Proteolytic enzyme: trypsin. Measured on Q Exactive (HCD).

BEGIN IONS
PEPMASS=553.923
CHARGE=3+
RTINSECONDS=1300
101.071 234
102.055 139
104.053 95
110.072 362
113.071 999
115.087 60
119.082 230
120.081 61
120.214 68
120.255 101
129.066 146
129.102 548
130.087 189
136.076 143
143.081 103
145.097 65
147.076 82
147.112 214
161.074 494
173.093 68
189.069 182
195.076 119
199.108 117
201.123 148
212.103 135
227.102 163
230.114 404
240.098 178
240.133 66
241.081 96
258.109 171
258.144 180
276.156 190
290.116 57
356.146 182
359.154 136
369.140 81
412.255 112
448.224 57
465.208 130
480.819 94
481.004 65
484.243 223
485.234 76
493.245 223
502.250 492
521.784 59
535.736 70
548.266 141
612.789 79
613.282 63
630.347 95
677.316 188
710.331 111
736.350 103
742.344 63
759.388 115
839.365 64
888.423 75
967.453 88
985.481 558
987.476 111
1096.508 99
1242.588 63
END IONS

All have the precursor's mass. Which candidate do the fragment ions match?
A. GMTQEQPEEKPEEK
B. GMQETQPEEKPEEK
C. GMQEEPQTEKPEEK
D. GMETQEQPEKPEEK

A
Matched b and y ions: 12 for A, 10 for B, 7 for C and 7 for D.

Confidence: firm
Ions assigned:
Q immonium 101.07
E immonium 102.06
M immonium 104.05
y1-H2O+ 129.10
y1-NH3+ 130.09
y1+ 147.11
a2+ 161.07
b2+ 189.07
y2-H2O+ 258.14
y2+ 276.16
b3+ 290.12
internal PEE 356.15
internal TQE 359.15
y4-H2O+ 484.24
y8++ 493.25
y4+ 502.25
y9-H2O++ 548.27
y10-H2O++ 612.79
y10-NH3++ 613.28
y5+ 630.35
y11-NH3++ 677.32
internal PEEKPE 710.33
y12++ 736.35
y6+ 759.39
y7+ 888.42
y8+ 985.48
y9-NH3+ 1096.51
y10+ 1242.59